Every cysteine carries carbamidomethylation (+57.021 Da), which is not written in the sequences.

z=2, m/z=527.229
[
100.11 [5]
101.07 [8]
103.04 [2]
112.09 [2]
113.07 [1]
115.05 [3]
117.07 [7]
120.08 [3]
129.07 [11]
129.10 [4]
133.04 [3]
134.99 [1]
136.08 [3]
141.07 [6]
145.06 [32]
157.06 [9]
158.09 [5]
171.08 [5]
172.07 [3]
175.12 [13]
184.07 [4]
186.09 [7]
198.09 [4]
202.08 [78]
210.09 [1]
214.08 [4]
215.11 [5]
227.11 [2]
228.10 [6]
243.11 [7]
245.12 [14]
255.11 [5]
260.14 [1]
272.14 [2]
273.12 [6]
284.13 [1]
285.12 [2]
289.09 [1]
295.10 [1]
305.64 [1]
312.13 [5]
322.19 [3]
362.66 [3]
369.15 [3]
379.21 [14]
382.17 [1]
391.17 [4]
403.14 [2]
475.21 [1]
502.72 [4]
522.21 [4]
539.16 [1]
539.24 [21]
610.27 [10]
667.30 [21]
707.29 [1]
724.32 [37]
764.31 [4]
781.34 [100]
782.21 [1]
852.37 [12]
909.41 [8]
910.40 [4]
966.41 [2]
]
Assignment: SGGAGGGACGFR [0.99]
PTMs: only the fixed ones
Molecular formula: C41H64N16O15S
Explained intensity: 84%
Backbone bonds with an ion: 10 of 11
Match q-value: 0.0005
From protein: Keratin, type II cytoskeletal 2 oral (KRT76, Q01546)
Residues: 36-47
Species: Homo sapiens
Assigned peaks:
[
100.11 [5] "n/a"
101.07 [8] "int. GA-CO"
103.04 [2] "n/a"
112.09 [2] "imm. R-NH3"
113.07 [1] "n/a"
115.05 [3] "int. GG"
117.07 [7] "a2"
120.08 [3] "imm. F"
129.07 [11] "int. GA"
129.10 [4] "n/a"
133.04 [3] "imm. C(cam)"
134.99 [1] "n/a"
136.08 [3] "n/a"
141.07 [6] "n/a"
145.06 [32] "b2"
157.06 [9] "n/a"
158.09 [5] "y1-NH3"
171.08 [5] "n/a"
172.07 [3] "int. GGG"
175.12 [13] "y1"
184.07 [4] "b3-H2O"
186.09 [7] "int. GGA"
198.09 [4] "n/a"
202.08 [78] "b3"
210.09 [1] "n/a"
214.08 [4] "n/a"
215.11 [5] "n/a"
227.11 [2] "n/a"
228.10 [6] "n/a"
243.11 [7] "int. GGAG"
245.12 [14] "a4"
255.11 [5] "b4-H2O"
260.14 [1] "n/a"
272.14 [2] "n/a"
273.12 [6] "b4"
284.13 [1] "n/a"
285.12 [2] "n/a"
289.09 [1] "int. GAC"
295.10 [1] "n/a"
305.64 [1] "n/a"
312.13 [5] "b5-H2O"
322.19 [3] "y2"
362.66 [3] "y7++"
369.15 [3] "b6-H2O"
379.21 [14] "y3"
382.17 [1] "n/a"
391.17 [4] "y8++"
403.14 [2] "n/a"
475.21 [1] "n/a"
502.72 [4] "n/a"
522.21 [4] "y4-NH3"
539.16 [1] "n/a"
539.24 [21] "y4"
610.27 [10] "y5"
667.30 [21] "y6"
707.29 [1] "y7-NH3"
724.32 [37] "y7"
764.31 [4] "y8-NH3"
781.34 [100] "y8"
782.21 [1] "n/a"
852.37 [12] "y9"
909.41 [8] "n/a"
910.40 [4] "n/a"
966.41 [2] "n/a"
]

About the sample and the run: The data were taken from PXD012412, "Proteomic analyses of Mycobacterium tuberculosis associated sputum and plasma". The study covers Mycobacterium tuberculosis and Homo sapiens. Digested with trypsin. Acquired on Q Exactive with HCD.